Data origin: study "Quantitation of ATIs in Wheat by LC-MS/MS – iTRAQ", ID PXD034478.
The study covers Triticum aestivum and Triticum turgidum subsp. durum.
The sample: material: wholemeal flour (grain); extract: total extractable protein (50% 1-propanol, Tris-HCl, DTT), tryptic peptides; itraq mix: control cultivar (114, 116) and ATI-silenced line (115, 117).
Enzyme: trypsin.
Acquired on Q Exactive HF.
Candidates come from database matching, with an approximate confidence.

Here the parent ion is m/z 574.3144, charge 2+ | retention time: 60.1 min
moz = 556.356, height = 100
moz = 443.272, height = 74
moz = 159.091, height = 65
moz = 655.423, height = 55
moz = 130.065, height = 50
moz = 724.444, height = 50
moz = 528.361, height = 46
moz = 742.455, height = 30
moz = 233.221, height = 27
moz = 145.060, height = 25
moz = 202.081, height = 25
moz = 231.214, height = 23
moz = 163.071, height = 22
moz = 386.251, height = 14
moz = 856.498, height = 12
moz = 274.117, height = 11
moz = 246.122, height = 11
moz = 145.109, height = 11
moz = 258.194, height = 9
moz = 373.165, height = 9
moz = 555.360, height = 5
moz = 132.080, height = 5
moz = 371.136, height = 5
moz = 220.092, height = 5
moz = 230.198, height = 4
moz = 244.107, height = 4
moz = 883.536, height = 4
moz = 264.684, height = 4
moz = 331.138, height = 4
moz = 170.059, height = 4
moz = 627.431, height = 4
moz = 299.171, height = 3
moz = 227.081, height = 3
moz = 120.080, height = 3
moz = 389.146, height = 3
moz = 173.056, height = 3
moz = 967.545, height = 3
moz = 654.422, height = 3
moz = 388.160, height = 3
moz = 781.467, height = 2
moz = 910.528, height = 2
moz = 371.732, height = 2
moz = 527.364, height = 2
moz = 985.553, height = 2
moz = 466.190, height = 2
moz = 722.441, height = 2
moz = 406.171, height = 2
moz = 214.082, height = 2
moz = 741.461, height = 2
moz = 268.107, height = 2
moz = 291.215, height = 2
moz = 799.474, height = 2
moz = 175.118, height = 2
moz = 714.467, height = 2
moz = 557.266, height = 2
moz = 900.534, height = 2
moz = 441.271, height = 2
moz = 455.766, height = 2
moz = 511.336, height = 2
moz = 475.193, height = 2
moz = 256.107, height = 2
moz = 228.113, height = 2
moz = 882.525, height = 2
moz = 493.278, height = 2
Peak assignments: 145.060 = y2-H2O; 145.109 = cleaved tag; 159.091 = Imm-W; 163.071 = y2; 202.081 = y3-H2O; 220.092 = y3; 230.198 = a1; 244.107 = WG internal; 246.122 = SW-CO internal; 256.107 = SW-H2O internal; 258.194 = b1; 274.117 = SW internal; 299.171 = QGI internal; 331.138 = SWG internal; 386.251 = b2; 388.160 = y4-H2O; 406.171 = y4; 443.272 = b3; 475.193 = y5-H2O; 528.361 = a4; 556.356 = b4; 627.431 = a5; 655.423 = b5; 724.444 = b6-H2O; 742.455 = b6; 910.528 = b7-H2O; 967.545 = b8-H2O; 985.553 = b8
Interpretation: (+144.10)-LQGIVSWGSG [firm]
Modified residues: an iTRAQ 4-plex tag on the N-terminus
Chemical formula: C49[13C]3H82N13[15N]O15
Calculated mass: 1146.6155 Da
Error: -1.1 ppm
From protein: Serine protease 1 (PRSS1, P00760)
Observed mass: 1146.614 Da
Order taken from the database: S9-G10